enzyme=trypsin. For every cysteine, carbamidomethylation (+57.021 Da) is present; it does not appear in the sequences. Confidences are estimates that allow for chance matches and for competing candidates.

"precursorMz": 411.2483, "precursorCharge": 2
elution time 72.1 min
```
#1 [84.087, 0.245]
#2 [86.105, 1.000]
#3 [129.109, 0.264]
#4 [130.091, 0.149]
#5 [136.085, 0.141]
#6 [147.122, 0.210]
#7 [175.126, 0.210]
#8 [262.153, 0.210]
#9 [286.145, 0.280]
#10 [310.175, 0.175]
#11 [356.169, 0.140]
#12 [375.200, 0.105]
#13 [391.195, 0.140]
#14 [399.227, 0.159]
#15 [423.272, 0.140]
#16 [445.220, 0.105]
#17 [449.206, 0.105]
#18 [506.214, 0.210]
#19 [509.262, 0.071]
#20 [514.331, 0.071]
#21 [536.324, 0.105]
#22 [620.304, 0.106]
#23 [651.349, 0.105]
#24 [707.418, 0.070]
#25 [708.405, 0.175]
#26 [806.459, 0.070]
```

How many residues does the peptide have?
7 residues long.

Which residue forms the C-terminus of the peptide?
Lysine, i.e. K.

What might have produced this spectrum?
IGDIIYK
Conf.: 0.90

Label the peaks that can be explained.
| m/z | ion |
|---|---|
| 310.175 | y2 |
| 708.405 | y6 |
| 286.145 | b3 |
| 399.227 | b4 |

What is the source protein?
Vacuolating cytotoxin domain-containing protein (HG562_01710, A0AAE7TS70, Helicobacter pylori), residues 564 to 570; number of other genes with the same peptide: 1.

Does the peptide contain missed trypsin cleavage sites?
No, none.